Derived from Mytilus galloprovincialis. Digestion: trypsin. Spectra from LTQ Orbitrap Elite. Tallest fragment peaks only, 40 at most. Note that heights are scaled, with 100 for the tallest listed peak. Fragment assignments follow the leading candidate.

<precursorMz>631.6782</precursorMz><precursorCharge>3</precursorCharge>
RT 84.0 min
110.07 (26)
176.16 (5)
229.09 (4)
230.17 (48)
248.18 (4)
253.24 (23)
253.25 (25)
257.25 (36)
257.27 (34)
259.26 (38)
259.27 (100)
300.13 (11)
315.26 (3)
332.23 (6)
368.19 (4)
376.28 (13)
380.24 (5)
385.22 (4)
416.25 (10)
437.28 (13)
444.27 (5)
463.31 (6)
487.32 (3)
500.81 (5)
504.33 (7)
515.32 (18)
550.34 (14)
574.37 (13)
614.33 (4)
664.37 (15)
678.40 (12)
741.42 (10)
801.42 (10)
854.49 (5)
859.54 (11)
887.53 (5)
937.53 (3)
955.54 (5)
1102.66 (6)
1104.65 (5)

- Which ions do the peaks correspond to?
  376.28 y1 +K[TMT6plex]
504.33 y2 +Q
664.37 y3 +C[Carbamidomethyl]
801.42 y4 +H
416.25 b1 +[TMT6plex]-W
515.32 b2 +V
741.42 b4 +PE
854.49 b5 +I
955.54 b6 +T
937.53 b6-18
487.32 a2
110.07 imm(H)
230.17 cleaved tag

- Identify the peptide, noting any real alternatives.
  [TMT6plex]-WVPEITHHC[Carbamidomethyl]QK[TMT6plex]
How sure: almost certain

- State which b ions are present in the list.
  b1, b2, b4, b5 and b6.

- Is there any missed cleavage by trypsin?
  No, none.